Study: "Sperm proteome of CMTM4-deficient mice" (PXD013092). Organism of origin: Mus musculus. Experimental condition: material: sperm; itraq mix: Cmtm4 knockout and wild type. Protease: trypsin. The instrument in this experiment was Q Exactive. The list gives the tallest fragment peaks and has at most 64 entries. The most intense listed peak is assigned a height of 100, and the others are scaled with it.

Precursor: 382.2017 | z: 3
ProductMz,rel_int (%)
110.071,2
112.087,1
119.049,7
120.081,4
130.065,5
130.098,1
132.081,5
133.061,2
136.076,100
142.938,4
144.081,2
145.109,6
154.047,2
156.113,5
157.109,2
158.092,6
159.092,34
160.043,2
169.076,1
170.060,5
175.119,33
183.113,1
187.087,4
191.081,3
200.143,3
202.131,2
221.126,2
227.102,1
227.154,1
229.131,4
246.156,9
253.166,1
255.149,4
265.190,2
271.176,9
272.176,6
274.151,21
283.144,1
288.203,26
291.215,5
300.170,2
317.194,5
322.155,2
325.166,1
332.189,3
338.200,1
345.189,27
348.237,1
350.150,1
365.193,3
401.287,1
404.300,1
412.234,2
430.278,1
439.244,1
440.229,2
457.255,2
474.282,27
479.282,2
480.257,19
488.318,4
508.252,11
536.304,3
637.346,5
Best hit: (itraq4)-EAYYWLR [0.98]
Modifications: an iTRAQ 4-plex tag on the N-terminus
Molecular formula: C53[13C]3H77N12[15N]O13
Theoretical neutral mass: 1143.5835 Da
Mass error: -0.2 ppm
Matched intensity: 77%
Cleavages seen: 6 of 6
Taxon: Mus musculus
Precursor neutral mass: 1143.583 Da
Peak annotations: 112.087: immonium R-NH3, 136.076: immonium Y, 145.109: whole tag, 157.109: y1-H2O, 158.092: y1-NH3, 159.092: immonium W, 175.119: y1, 229.131: y3-NH3^2, 246.156: a1, 271.176: y2-NH3, 272.176: int WL-CO, 274.151: b1, 288.203: y2, 300.170: int WL, 317.194: a2, 322.155: int YW-CO, 345.189: b2, 350.150: int YW, 457.255: y3-NH3, 474.282: y3, 480.257: a3, 508.252: b3, 637.346: y4